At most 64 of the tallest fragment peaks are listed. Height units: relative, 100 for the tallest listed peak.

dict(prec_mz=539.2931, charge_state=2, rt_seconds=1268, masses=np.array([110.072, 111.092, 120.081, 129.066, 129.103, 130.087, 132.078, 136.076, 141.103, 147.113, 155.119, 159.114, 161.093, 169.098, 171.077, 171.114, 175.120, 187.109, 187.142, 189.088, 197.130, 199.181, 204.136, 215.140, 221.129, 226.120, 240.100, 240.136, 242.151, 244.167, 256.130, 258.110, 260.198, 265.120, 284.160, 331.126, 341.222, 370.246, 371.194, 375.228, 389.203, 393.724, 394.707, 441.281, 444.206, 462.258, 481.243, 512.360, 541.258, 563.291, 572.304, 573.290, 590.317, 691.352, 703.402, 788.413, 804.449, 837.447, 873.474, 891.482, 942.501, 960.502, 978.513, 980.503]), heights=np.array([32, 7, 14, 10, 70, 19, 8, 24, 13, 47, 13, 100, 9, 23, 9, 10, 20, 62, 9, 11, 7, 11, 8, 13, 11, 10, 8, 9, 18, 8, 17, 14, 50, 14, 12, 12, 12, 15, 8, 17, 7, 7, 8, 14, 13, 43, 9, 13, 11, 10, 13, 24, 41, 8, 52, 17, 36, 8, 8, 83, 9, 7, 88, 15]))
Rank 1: VSSTLQSDLK
Confidence: 0.99
Modified residues: none; Calculated monoisotopic mass: 1076.5714 Da; Explained intensity: 68%; Bonds covered: 9 of 9; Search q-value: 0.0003; Neutral mass: 1076.572 Da
Ions assigned: y1 147.113; y2 260.198; y3 375.228; y4 462.258; y5 590.317; y6 703.402; y7 804.449; y8 891.482; y9 978.513; b2 187.109; y1-18 129.103; y1-17 130.087; y5-18 572.304; y5-17 573.290; y7-18^2 393.724; y8-18 873.474; y9-18 960.502; y9-17^2 481.243; b2-18 169.098; b3-18 256.130; a2 159.114; int. ST-28 161.093; int. ST-18 171.077; int. ST 189.088; int. TL-18 197.130; int. TL 215.140; int. LQ 242.151; int. QSD 331.126; int. SSTL 389.203

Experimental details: Protease for the digest: trypsin. Fragmentation | HCD.